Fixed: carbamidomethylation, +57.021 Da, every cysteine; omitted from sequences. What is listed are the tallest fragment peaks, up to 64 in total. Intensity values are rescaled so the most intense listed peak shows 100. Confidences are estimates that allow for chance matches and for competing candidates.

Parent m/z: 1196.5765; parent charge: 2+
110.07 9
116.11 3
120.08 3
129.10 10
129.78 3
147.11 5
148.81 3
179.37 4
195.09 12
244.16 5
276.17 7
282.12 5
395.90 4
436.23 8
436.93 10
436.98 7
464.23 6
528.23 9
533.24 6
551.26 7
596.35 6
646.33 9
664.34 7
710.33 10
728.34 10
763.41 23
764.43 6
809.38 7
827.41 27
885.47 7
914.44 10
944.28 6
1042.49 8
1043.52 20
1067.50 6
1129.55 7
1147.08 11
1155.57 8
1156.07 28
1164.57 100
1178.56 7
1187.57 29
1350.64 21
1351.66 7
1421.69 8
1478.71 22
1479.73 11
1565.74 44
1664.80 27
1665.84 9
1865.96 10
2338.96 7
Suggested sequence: HGSM[+15.9949]VSLVSGASGYSATSTSSFKK (firm, 99%)
PTMs: oxidation on M4 | Precursor mass error: +0.3 ppm | Matched intensity: 71% | Cleavages seen: 12 of 23 | Protein: Ceramide transfer protein (CERT1, Q9Y5P4)
Matched peaks: 1164.57 parent-CH4SO²⁺, 1565.74 y16, 1187.57 parent-H2O²⁺, 827.41 b8, 1664.80 y17, 763.41 b8-CH4SO, 1478.71 y15, 1350.64 y13, 1043.52 y10, 195.09 b2, 710.33 b7-H2O, 728.34 b7, 129.10 y1-H2O, 914.44 b9, 110.07 imm H, 528.23 b5, 1421.69 y14, 1042.49 b11, 664.34 b7-CH4SO, 551.26 b6-CH4SO, 885.47 y8, 276.17 int(FK), 809.38 b8-H2O, 464.23 b5-CH4SO, 596.35 y5, 282.12 b3, 147.11 y1, 120.08 imm F

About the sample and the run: The sample originates from Homo sapiens. Proteins were proteolysed with trypsin. Fragmentation = HCD.